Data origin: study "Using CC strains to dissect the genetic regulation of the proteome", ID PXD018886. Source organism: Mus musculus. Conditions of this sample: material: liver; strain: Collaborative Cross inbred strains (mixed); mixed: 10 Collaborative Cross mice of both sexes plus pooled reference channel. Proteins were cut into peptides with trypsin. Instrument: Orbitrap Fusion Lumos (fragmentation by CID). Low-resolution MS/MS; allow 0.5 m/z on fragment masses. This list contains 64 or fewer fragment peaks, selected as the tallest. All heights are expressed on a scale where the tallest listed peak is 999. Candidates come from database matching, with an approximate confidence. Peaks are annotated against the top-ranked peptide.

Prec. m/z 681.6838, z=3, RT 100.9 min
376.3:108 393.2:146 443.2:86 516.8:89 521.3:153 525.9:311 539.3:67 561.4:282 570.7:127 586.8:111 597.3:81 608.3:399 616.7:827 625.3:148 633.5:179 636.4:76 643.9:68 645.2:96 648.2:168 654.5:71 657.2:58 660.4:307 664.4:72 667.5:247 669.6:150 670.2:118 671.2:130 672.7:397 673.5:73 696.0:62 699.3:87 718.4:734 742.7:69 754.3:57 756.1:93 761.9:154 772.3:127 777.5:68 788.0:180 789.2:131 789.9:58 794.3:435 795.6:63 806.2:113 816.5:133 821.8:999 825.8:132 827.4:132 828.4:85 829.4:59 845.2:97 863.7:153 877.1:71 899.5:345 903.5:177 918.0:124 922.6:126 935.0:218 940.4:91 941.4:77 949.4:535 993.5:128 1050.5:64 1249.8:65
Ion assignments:
- 393.2: y3
- 516.8: b7-H2O(2+)
- 521.3: y4
- 525.9: b7(2+)
- 561.4: b8(2+)
- 570.7: y9(2+)
- 608.3: y5
- 625.3: b9(2+)
- 636.4: y10(2+)
- 718.4: b10(2+)
- 761.9: b11(2+)
- 772.3: b5
- 794.3: y6
- 825.8: b12(2+)
- 899.5: b13(2+)
- 903.5: b6
- 935.0: b14(2+)
- 993.5: y8
- 1050.5: b7
Peptide matches:
1. [TMT6plex]-QLSLTMM[Oxidation]AQWSQFAR (probable, 95%)
Modified residues: a TMT 6/10/11-plex tag on the N-terminus and oxidation on M7
Formula: C87[13C]4H144N23[15N]O25S2
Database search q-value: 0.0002
Precursor neutral mass: 2042.030 Da
Order not fixed by the main ion series: Q1-T5